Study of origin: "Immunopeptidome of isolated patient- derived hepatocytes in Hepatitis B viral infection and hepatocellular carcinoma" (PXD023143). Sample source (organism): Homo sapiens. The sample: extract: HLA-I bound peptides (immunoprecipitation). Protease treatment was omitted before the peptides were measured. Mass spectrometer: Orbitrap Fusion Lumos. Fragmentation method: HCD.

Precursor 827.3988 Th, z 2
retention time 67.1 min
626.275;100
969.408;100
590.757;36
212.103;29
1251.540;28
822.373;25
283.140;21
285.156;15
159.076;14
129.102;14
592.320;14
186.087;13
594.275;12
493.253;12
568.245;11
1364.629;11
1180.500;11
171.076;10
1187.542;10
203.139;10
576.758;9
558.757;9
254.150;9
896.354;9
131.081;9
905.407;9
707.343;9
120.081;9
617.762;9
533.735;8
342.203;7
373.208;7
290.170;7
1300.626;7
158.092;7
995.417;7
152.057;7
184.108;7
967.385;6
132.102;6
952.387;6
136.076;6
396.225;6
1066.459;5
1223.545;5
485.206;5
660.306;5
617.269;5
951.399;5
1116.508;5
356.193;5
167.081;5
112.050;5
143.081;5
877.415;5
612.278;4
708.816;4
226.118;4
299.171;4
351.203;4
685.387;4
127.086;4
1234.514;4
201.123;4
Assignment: NAVAHVDDM[Oxidation]PNALSAL
Assignment confidence: firm
Not ruled out: none in contention
Chemical formula: C69H112N20O25S | Calculated mass: 1652.7828 Da | Mass error: +0.1 ppm | Intensity explained: 77% | Cleavages seen: 14 of 15 | Protein: Hemoglobin subunit alpha (HBA1, P69905) | Residues: 69-84 | Precursor neutral mass: 1652.783 Da | Order not shown by the fragments: N1-A2
Peaks accounted for:
| m/z | ion |
|---|---|
| 131.081 | int(SA-CO) |
| 132.102 | y1 |
| 158.092 | a2 |
| 159.076 | int(SA) |
| 184.108 | int(PN-CO) |
| 186.087 | b2 |
| 201.123 | int(LS) |
| 203.139 | y2 |
| 212.103 | int(PN) |
| 283.140 | int(PNA) |
| 285.156 | b3 |
| 290.170 | y3 |
| 299.171 | int(NAL) |
| 356.193 | b4 |
| 396.225 | int(PNAL) |
| 485.206 | b9²⁺ |
| 493.253 | b5 |
| 533.735 | b10²⁺ |
| 590.757 | b11²⁺ |
| 592.320 | b6 |
| 617.269 | b12-H2O²⁺ |
| 617.762 | b12-NH3²⁺ |
| 626.275 | b12²⁺ |
| 685.387 | y7 |
| 707.343 | b7 |
| 822.373 | b8 |
| 905.407 | b9-CH4SO |
| 951.399 | b9-H2O |
| 952.387 | b9-NH3 |
| 969.408 | b9 |
| 1066.459 | b10 |
| 1116.508 | b11-CH4SO |
| 1180.500 | b11 |
| 1187.542 | b12-CH4SO |
| 1223.545 | a12 |
| 1234.514 | b12-NH3 |
| 1251.540 | b12 |
| 1300.626 | b13-CH4SO |
| 1364.629 | b13 |